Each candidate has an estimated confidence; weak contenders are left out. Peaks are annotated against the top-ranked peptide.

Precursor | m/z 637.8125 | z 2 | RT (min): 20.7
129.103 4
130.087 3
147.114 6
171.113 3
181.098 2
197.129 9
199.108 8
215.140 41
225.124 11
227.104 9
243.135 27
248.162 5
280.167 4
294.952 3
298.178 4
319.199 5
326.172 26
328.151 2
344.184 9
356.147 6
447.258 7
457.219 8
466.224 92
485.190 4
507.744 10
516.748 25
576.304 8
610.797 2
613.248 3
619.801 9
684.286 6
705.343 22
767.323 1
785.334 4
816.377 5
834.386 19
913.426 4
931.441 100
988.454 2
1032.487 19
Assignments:
mz,ion
129.10,y1-18
130.09,y1-17
147.11,y1
171.11,internal TP-28
181.10,internal TP-18
199.11,internal TP
215.14,a2
225.12,b2-18
227.10,internal PE
243.14,b2
248.16,y2
319.20,y3
326.17,b3-18
328.15,internal TPE
344.18,b3
356.15,internal PEE
447.26,y4
457.22,y8-18^2
466.22,y8^2
485.19,internal PEEE
507.74,y9-18^2
516.75,y9^2
576.30,y5
613.25,internal PEEEQ
684.29,internal PEEEQA
705.34,y6
816.38,y7-18
834.39,y7
913.43,y8-18
931.44,y8
1032.49,y9
Sequences that fit:
1) ELTPEEEQATK (prob. 99%)
Modifications: none
Chemical formula: C53H87N13O23
Monoisotopic mass: 1273.6038 Da
Bonds covered: 9 of 10
Organism: Homo sapiens
Neutral mass: 1273.610 Da
Residues the ladder does not order: E1-L2

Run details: The analysed material came from Homo sapiens. Peptide fragmentation: HCD.